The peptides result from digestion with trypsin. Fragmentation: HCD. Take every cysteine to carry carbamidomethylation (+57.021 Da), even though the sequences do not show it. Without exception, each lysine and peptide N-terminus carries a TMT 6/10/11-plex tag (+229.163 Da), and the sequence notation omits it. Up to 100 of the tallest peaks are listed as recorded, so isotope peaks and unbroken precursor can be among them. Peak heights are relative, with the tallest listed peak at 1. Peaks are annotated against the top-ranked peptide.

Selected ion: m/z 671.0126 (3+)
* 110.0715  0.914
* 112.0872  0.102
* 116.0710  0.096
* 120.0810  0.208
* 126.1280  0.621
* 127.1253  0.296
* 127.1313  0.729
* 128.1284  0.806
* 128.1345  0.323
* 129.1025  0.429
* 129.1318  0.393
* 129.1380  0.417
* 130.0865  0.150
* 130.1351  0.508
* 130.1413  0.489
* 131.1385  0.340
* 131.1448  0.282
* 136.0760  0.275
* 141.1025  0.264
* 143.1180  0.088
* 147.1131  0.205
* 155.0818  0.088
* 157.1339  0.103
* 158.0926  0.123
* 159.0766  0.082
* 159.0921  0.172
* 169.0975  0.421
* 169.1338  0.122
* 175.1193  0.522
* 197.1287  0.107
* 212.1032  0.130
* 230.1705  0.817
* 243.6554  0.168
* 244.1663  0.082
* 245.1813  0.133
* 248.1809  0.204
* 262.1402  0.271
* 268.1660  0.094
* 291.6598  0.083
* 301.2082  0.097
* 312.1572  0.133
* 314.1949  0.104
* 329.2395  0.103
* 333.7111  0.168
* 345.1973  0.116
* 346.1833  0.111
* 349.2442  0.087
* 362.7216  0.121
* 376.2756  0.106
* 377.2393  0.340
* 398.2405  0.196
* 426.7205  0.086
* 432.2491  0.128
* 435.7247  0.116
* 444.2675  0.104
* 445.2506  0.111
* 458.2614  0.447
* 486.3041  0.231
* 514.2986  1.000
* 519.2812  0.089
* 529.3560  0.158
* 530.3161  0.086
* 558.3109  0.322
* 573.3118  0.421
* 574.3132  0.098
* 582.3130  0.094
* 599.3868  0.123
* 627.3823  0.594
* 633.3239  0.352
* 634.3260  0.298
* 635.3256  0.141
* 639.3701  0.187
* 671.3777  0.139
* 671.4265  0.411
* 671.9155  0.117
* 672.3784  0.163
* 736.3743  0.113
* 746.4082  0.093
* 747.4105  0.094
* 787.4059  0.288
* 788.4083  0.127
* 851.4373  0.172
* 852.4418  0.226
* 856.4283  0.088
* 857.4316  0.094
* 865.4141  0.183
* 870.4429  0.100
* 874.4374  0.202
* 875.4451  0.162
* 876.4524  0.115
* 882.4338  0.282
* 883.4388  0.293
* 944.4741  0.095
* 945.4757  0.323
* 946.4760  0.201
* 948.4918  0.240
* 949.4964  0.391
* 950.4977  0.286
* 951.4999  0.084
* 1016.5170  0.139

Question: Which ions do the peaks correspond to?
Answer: 110.0715 -> imm H, 112.0872 -> imm R-NH3, 126.1280 -> reporter, 127.1253 -> reporter, 127.1313 -> reporter, 128.1284 -> reporter, 128.1345 -> reporter, 129.1318 -> reporter, 129.1380 -> reporter, 130.1351 -> reporter, 130.1413 -> reporter, 131.1385 -> reporter, 131.1448 -> reporter, 158.0926 -> y1-NH3+, 159.0921 -> imm W, 175.1193 -> y1+, 230.1705 -> cleaved tag, 291.6598 -> y5++, 345.1973 -> b1+, 346.1833 -> y3+, 444.2675 -> b2+, 445.2506 -> y4+, 573.3118 -> b3+, 574.3132 -> b3+ 13C, 582.3130 -> y5+, 787.4059 -> b5+, 788.4083 -> b5+ 13C, 856.4283 -> b6-H2O+, 857.4316 -> b6-H2O+ 13C, 865.4141 -> y8-NH3+, 874.4374 -> b6+, 875.4451 -> b6+ 13C, 876.4524 -> b6+ 13C2, 882.4338 -> y8+, 883.4388 -> y8+ 13C, 945.4757 -> b7+, 946.4760 -> b7+ 13C, 1016.5170 -> b8+

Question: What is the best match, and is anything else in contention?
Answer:
1. DVEVDSAAIGGWHVGNR: 0.99

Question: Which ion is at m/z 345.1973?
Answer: For m/z 345.1973, the assignment is b1+: the first residue (D), charge 1+.